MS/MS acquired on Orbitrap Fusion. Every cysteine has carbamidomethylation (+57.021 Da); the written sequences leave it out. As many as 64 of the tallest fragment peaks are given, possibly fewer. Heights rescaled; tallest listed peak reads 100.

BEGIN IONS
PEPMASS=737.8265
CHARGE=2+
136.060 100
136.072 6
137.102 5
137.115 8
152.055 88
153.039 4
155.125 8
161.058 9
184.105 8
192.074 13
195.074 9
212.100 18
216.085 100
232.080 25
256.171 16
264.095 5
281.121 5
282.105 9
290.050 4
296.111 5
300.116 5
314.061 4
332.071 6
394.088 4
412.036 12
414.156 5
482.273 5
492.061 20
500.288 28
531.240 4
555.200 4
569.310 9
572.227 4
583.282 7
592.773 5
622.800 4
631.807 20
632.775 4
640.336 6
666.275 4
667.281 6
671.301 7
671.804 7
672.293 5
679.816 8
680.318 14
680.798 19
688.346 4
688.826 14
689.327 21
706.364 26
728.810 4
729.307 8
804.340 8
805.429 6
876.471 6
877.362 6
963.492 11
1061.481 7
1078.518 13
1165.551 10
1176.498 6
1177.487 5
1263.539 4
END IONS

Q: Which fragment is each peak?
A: 155.125 = y1 | 256.171 = y2 | 500.288 = y4 | 667.281 = y5 | 804.340 = y6 | 1061.481 = y9 | 531.240 = y9++ | 1176.498 = y10 | 1263.539 = y11 | 680.798 = y12++ | 212.100 = b2 | 414.156 = b4 | 572.227 = b6 | 671.301 = b7 | 137.115 = y1-H2O | 482.273 = y4-H2O | 569.310 = y5-H3PO4 | 706.364 = y6-H3PO4 | 805.429 = y7-H3PO4 | 876.471 = y8-H3PO4 | 963.492 = y9-H3PO4 | 1078.518 = y10-H3PO4 | 1165.551 = y11-H3PO4 | 583.282 = y11-H3PO4++ | 631.807 = y12-H3PO4++ | 671.804 = y12-H2O++ | 672.293 = y12-NH3++ | 195.074 = b2-NH3 | 281.121 = b3-H2O | 282.105 = b3-NH3 | 555.200 = b6-NH3 | 877.362 = b9-H3PO4 | 184.105 = a2 | 688.826 = parent-H3PO4++ | 728.810 = parent-H2O++ | 729.307 = parent-NH3++ | 300.116 = PSD internal | 689.327 = parent-H3PO4++ M+1 | 1177.487 = y10 M+1

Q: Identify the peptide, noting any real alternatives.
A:
  NPSDSAVHS[Phospho]PFTK[Label:13C(6)15N(2)]: 0.99

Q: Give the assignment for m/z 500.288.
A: The ion at m/z 500.288 is y4, corresponding to the last 4 residues (PFTK), charge 1+.